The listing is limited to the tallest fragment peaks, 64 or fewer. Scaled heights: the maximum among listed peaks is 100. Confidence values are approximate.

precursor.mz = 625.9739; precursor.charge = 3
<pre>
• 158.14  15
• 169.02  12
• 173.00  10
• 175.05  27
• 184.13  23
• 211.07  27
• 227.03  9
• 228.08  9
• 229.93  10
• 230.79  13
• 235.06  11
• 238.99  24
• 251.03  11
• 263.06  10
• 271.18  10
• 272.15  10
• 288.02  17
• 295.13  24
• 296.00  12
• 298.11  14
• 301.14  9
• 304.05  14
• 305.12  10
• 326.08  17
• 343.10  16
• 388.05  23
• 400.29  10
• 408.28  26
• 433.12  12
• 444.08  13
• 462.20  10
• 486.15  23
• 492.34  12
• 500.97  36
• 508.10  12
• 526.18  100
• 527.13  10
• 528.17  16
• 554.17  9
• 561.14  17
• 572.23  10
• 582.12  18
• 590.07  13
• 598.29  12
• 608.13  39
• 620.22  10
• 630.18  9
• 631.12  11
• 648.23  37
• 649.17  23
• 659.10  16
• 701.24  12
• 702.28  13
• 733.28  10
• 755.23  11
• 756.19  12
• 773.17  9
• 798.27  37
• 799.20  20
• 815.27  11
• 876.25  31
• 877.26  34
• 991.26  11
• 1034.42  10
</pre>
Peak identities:
175.05 → y1
304.05 → y2
230.79 → y3++
295.13 → y4++
815.27 → y6
408.28 → y6++
500.97 → y8++
343.10 → b3
561.14 → b5
648.23 → b6
876.25 → b8
572.23 → y4-NH3
701.24 → y5-NH3
798.27 → y6-NH3
211.07 → b2-NH3
326.08 → b3-NH3
462.20 → a4
799.20 → y6-NH3 M+1
Proposed peptide: ARDFASIDNAPEERER (prob. 99%)
Theoretical neutral mass: 1874.8871 Da | Share of listed intensity explained: 35% | Cleavages seen: 9 of 15 | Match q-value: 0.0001 | Precursor neutral mass: 1874.900 Da

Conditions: Species in the dataset: Vibrio cholerae O1 biovar El Tor str. N16961 and Vibrio phage ICP1_2006_E. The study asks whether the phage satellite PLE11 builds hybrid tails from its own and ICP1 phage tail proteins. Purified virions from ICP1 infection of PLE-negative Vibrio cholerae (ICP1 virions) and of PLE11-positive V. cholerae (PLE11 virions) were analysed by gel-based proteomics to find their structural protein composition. Sample details: strain: ICP1_2006_Dha_E deltaCRISPR deltacas2-3; material: purified ICP1 virions; genotype: PLE-negative host; treatment: infection with ICP1_2006_Dha_E deltaCRISPR deltacas2-3 at MOI 2.5. Protein digestion was performed with trypsin. Spectra were acquired by HCD fragmentation; the instrument was Orbitrap Fusion Lumos. Fragment tolerance: 0.5 m/z.